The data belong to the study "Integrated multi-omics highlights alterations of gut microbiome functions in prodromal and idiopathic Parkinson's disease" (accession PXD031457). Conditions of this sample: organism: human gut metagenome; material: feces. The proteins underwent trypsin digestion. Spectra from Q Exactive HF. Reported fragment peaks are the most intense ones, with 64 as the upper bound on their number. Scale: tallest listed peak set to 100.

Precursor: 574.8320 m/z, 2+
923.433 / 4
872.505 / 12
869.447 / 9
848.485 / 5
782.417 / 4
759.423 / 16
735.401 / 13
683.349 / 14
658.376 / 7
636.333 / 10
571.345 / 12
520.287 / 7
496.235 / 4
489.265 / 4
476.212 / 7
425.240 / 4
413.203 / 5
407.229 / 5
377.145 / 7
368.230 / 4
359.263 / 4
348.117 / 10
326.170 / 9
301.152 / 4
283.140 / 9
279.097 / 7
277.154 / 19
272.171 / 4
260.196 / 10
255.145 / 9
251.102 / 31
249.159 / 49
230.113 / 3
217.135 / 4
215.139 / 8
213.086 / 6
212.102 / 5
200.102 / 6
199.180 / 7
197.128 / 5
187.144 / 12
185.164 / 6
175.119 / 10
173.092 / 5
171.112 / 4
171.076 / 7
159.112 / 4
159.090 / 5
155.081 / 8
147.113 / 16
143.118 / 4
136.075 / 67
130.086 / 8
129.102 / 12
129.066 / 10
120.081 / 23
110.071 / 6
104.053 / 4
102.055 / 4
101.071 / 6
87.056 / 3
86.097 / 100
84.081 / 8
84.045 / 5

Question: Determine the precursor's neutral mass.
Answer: Computed: 1147.649 Da. Method: (m/z − 1.00728) × 2.

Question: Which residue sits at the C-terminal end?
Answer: Residue: lysine (K).

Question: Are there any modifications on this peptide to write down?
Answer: No reportable modification.

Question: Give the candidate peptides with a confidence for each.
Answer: IYITSPDLVK, probability 0.99

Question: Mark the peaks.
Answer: y1 = 147.113; y3 = 359.263; y5 = 571.345; y6 = 658.376; y7 = 759.423; y8 = 872.505; b2 = 277.154; y1-H2O = 129.102; y1-NH3 = 130.086; a2 = 249.159; IT-CO internal = 187.144; IT-H2O internal = 197.128; PD internal = 213.086; IT internal = 215.139; PDL internal = 326.170; SPDL internal = 413.203; PDLV internal = 425.240; imm. K-NH3 = 84.081; imm. L/I = 86.097; imm. Y = 136.075